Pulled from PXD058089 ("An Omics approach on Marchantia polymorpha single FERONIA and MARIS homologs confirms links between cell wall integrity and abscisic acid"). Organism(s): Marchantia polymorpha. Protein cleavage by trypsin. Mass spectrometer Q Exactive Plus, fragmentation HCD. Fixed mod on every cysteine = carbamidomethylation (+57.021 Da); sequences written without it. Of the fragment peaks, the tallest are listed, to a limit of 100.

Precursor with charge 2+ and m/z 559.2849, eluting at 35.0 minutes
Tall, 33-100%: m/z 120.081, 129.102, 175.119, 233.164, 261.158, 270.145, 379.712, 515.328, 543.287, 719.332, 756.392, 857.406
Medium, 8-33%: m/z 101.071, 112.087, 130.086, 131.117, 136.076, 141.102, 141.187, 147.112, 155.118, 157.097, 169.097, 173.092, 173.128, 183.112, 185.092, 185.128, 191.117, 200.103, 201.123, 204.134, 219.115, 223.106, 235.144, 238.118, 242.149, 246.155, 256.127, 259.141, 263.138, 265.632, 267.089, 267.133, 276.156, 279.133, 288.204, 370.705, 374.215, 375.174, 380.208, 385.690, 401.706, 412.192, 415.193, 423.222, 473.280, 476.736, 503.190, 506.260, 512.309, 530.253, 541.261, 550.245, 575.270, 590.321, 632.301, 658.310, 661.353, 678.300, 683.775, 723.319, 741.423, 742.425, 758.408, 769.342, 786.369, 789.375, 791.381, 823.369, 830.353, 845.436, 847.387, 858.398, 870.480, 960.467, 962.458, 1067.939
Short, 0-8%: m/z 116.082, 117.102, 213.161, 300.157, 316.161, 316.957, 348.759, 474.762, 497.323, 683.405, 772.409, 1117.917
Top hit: LFAQDPGNAGK
Estimated confidence: 99%
Mods: none | Explained intensity: 27% | Bonds covered: 6 of 10 | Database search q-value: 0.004 | Precursor neutral mass: 1116.555 Da | Order taken from the database: L1-F2, P6-A9
What each peak is: 147.112 is y1; 204.134 is y2; 543.287 is y6; 658.310 is y7; 786.369 is y8; 857.406 is y9; 261.158 is b2; 129.102 is y1-H2O; 130.086 is y1-NH3; 769.342 is y8-NH3; 233.164 is a2; 101.071 is Imm-Q; 120.081 is Imm-F